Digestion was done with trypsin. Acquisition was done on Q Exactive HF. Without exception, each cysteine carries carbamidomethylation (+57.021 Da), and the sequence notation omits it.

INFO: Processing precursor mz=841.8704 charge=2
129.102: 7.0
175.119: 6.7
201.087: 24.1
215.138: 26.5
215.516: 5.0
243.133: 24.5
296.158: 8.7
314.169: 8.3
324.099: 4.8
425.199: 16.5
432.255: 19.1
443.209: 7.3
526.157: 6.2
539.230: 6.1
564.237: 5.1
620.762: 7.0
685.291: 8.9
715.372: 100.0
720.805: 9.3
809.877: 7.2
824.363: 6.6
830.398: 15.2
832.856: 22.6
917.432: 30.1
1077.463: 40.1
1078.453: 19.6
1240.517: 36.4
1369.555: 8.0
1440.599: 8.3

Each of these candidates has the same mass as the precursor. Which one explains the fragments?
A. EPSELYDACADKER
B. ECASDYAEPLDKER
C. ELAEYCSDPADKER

C, i.e. ELAEYCSDPADKER. The number of matched b and y ions is 4 for A, 2 for B and 16 for C.

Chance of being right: 0.99
Ions assigned: 175.119 -> y1 +R, 432.255 -> y3 +KE, 715.372 -> y6 +PAD, 830.398 -> y7 +D, 917.432 -> y8 +S, 1077.463 -> y9 +C, 539.230 -> y9++, 1240.517 -> y10 +Y, 620.762 -> y10++, 1369.555 -> y11 +E, 685.291 -> y11++, 1440.599 -> y12 +A, 720.805 -> y12++, 243.133 -> b2 +EL, 314.169 -> b3 +A, 443.209 -> b4 +E, 296.158 -> b3-H2O, 425.199 -> b4-H2O, 215.138 -> a2, 832.856 -> precursor-H2O++, 201.087 -> int. AE, 324.099 -> int. YC, 526.157 -> int. YCSD